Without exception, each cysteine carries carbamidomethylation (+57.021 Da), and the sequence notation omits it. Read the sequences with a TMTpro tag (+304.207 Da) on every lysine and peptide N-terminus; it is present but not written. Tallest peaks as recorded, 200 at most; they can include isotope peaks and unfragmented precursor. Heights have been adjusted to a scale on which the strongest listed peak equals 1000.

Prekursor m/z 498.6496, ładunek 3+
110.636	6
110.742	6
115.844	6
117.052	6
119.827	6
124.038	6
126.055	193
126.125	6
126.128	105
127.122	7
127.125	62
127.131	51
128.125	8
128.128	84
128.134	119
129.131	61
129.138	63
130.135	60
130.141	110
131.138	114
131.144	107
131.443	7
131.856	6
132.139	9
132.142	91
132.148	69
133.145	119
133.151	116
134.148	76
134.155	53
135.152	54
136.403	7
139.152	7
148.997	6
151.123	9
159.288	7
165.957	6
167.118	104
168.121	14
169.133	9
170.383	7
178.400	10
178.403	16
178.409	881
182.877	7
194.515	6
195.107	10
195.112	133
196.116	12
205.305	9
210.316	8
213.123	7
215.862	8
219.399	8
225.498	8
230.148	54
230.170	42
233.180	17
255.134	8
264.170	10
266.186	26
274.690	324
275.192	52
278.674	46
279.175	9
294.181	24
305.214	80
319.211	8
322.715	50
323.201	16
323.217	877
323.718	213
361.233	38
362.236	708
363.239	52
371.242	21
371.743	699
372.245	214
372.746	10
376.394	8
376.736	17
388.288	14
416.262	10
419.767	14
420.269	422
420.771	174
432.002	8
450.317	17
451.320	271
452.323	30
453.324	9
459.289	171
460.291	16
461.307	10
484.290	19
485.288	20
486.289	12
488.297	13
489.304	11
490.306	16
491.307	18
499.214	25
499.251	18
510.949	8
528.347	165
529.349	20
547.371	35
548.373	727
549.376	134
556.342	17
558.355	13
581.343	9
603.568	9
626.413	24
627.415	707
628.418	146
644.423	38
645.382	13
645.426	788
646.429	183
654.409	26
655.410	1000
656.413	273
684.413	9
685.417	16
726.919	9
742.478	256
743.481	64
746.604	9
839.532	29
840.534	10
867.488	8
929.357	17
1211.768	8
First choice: GPPVPPPPK
Est. probability: 99%
Precursor error: +0.5 ppm; Explained intensity: 83%; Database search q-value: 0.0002; Protein: Myc box-dependent-interacting protein 1 (BIN1, O00499); Residues: 338-346; Organism: Homo sapiens; Stretches of unproven order: none
Ion assignments: 655.410: b4+ | 323.217: y3++ | 645.426: y3+ | 548.373: y2+ | 362.236: b1+ | 627.415: y3-H2O+ | 371.743: y4++ | 420.269: y5++ | 274.690: y2++ | 656.413: b4+ M+1 | 451.320: y1+ | 742.478: y4+ | 372.245: y4++ M+1 | 323.718: y3++ M+1 | 646.429: y3+ M+1 | 420.771: y5++ M+1 | 459.289: b2+ | 528.347: a3+ | 628.418: y3-H2O+ M+1 | 549.376: y2+ M+1 | 195.112: PP internal | 133.145: reporter ion | 128.134: reporter ion | 133.151: reporter ion | 131.138: reporter ion | 130.141: reporter ion | 131.144: reporter ion | 126.128: reporter ion | 167.118: PP-CO internal | 132.142: reporter ion | 128.128: reporter ion | 305.214: tag ion | 134.148: reporter ion | 132.148: reporter ion | 743.481: y4+ M+1 | 129.138: reporter ion | 127.125: reporter ion | 129.131: reporter ion | 130.135: reporter ion | 135.152: reporter ion | 134.155: reporter ion | 363.239: b1+ M+1 | 275.192: y2++ M+1 | 127.131: reporter ion | 452.323: y1+ M+1 | 839.532: y5+ | 294.181: PPV internal | 529.349: a3+ M+1 | 556.342: b3+ | 460.291: b2+ M+1 | 168.121: PP-CO internal M+1 | 196.116: PP internal M+1 | 840.534: y5+ M+1 | 372.746: y4++ M+2 | 453.324: y1+ M+2 | 132.139: reporter ion | 128.125: reporter ion | 127.122: reporter ion | 126.125: reporter ion

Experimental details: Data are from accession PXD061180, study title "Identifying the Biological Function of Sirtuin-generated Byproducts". The sample was sourced from Homo sapiens. Experimental condition: strain: HCT116; material: cell lysate; extract: soluble fraction after 48-58 °C heat gradient; multiplexed treatments: water control, O-acetyl-ADP-ribose, ADP-ribose, nicotinamide, NAD, AMP (1 mM each). The proteins were cleaved with trypsin. Instrument used: Orbitrap Fusion Lumos. Fragmentation used: HCD.